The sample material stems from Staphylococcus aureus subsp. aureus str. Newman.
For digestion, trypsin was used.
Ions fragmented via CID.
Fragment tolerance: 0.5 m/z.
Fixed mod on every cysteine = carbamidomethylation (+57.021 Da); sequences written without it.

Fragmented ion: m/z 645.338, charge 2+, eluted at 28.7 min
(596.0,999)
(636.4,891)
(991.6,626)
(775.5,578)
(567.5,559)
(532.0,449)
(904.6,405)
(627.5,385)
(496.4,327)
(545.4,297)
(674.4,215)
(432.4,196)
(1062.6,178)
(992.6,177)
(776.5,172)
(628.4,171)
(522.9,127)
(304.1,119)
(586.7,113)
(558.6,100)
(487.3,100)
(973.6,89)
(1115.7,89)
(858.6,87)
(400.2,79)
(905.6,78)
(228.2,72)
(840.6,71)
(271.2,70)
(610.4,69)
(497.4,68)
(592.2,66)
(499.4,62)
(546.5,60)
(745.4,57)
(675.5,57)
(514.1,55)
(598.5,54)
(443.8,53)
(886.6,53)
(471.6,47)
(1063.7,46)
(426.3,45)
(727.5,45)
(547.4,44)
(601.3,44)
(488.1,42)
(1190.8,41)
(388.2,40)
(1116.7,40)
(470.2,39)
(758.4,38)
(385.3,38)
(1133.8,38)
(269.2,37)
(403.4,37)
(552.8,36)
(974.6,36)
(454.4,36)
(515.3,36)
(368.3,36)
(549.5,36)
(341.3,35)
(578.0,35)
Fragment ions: y2 at 304.1 | y3 at 432.4 | y4 at 545.4 | y5 at 674.4 | y6 at 775.5 | y7 at 904.6 | y8 at 991.6 | y8(2+) at 496.4 | y9 at 1062.6 | y9(2+) at 532.0 | y10 at 1133.8 | y10(2+) at 567.5 | y11 at 1190.8 | y11(2+) at 596.0 | b3 at 228.2 | b8 at 745.4 | b9 at 858.6 | b11 at 1115.7 | y6-NH3 at 758.4 | y7-H2O at 886.6 | y8-H2O at 973.6 | y9-H2O(2+) at 522.9 | b5-H2O at 368.3 | b7-H2O at 598.5 | b8-H2O at 727.5 | b9-H2O at 840.6 | a4 at 271.2 | a6 or y8-H2O(2+) at 487.3 | b11(2+) or y10-H2O(2+) at 558.6 | precursor-H2O(2+) at 636.4 | y4 iso1 at 546.5 | y5 iso1 at 675.5 | y6 iso1 at 776.5 | y7 iso1 at 905.6 | y8 iso1 at 992.6 | y9 iso1 at 1063.7
Proposed sequence: VGAASETELKER
Confidence: 99%
Elemental formula: C53H92N16O21
Explained intensity: 81%
Bonds covered: 11 of 11
Protein match: Chaperonin GroEL (groEL, A6QIM7)
Residues the ladder does not order: none